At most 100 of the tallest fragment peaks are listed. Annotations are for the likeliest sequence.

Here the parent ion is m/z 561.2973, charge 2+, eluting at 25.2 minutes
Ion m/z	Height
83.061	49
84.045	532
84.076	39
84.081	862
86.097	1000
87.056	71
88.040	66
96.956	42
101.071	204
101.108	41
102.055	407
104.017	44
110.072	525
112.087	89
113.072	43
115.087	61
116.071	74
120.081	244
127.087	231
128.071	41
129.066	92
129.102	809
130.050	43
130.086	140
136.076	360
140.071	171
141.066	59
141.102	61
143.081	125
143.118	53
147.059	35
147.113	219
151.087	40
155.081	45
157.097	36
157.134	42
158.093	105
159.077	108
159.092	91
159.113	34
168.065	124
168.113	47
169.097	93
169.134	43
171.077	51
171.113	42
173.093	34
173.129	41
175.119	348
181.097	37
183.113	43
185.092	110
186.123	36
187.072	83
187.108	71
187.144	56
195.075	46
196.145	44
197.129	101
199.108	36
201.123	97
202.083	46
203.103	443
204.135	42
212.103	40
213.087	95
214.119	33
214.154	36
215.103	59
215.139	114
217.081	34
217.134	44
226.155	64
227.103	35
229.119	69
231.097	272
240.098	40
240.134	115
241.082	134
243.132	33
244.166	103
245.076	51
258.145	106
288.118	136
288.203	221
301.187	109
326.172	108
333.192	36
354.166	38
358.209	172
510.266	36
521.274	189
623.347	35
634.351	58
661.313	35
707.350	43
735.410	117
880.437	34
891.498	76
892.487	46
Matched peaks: y1 +K at 147.113 | y2 +P at 244.166 | y3 +G at 301.187 | y4 +G at 358.209 | y5 +Y at 521.274 | y6 +I at 634.351 | y7 +T at 735.410 | y9 +GV at 891.498 | b2 +TE at 231.097 | b3 +G at 288.118 | y1-H2O at 129.102 | y1-NH3 at 130.086 | y2-H2O at 226.155 | b2-H2O at 213.087 | a2 at 203.103 | int GGP at 212.103 | int GVT-H2O at 240.134 | int GVT at 258.145 | imm E-H2O at 84.045 | imm K-NH3 at 84.081 | imm L/I at 86.097 | imm K at 101.108 | imm E at 102.055 | imm Y at 136.076
Suggested sequence: TEGVTIYGGPK
Probability correct: 50%
Alternatives: TEGVTLYGGPK, 50%
The sequence fits with Ile and with Leu.

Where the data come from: The enzyme used for digestion was trypsin. Dissociation method: HCD.